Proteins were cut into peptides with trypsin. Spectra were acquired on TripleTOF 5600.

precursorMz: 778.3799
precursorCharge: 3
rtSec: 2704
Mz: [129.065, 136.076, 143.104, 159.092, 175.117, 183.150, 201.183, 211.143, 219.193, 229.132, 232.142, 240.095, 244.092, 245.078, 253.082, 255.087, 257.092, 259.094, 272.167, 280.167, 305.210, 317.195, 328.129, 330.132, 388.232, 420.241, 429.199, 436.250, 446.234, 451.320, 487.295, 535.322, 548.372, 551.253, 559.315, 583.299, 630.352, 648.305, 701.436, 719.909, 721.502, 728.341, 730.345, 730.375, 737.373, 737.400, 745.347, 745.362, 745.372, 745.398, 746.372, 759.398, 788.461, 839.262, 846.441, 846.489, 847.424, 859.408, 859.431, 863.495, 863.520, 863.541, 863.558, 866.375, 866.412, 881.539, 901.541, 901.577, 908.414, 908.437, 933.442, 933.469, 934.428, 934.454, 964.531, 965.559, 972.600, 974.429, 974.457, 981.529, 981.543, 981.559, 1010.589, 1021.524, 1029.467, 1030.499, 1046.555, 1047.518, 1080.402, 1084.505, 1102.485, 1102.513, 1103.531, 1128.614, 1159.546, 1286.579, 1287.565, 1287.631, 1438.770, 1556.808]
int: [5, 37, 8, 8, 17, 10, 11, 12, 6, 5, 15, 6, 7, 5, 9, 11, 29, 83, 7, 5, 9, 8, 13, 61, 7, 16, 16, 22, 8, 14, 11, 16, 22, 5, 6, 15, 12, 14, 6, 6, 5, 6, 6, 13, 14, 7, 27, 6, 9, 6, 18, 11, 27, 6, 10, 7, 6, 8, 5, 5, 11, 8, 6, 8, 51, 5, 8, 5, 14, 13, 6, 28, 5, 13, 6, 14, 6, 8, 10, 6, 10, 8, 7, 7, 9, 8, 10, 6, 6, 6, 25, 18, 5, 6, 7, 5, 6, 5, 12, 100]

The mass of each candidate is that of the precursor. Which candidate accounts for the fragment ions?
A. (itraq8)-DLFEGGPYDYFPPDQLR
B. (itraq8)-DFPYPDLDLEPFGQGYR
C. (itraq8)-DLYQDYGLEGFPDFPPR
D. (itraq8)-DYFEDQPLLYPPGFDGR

It is D, (itraq8)-DYFEDQPLLYPPGFDGR. Count of matched b and y ions: 2 for A, 2 for B, 4 for C and 13 for D.

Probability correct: 99%
Interpreted peaks:
136.08 → imm. Y
1102.51 → b6
175.12 → y1
420.24 → b1
232.14 → y2
583.30 → b2
648.31 → y6
730.38 → b3
908.44 → y8
305.21 → tag ion
974.43 → b5
859.41 → b4
1021.52 → y9
745.36 → y7
1084.51 → b6-H2O
728.34 → y7-NH3
551.25 → y5